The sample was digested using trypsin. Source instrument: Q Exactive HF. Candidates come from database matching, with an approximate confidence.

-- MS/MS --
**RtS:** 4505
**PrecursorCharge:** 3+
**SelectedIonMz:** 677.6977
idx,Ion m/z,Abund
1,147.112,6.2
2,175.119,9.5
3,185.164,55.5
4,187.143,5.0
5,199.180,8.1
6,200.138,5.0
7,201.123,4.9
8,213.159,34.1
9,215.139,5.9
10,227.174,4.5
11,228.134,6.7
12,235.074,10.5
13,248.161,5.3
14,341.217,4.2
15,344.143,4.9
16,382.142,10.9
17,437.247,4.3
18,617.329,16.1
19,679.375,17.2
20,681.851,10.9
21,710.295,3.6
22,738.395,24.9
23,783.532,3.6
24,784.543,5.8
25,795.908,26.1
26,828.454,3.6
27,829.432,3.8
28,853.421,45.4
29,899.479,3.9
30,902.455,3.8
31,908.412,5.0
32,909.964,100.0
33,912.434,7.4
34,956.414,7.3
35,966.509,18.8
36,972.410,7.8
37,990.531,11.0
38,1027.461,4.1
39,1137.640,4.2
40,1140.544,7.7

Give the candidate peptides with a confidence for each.
VLLDDLESRPVDIEYVR 99%

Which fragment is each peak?
909.964 y15^2+; 185.164 a2; 853.421 y14^2+; 213.159 b2; 795.908 y13^2+; 738.395 y12^2+; 966.509 y16^2+; 679.375 y5; 617.329 y10^2+; 990.531 y8; 681.851 y11^2+; 175.119 y1; 199.180 LL-CO internal; 344.143 LDD internal; 227.174 LL internal; 437.247 y3

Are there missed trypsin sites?
No, none.

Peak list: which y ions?
y1, y3, y5, y8, y10, y11, y12, y13, y14, y15 and y16.

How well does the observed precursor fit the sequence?
Calculation gives m/z 677.6967, hence an error of +1.4 ppm.

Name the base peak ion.
The ion y15^2+ gives the peak at m/z 909.964; it corresponds to the last 15 residues (LDDLESRPVDIEYVR), charge 2+.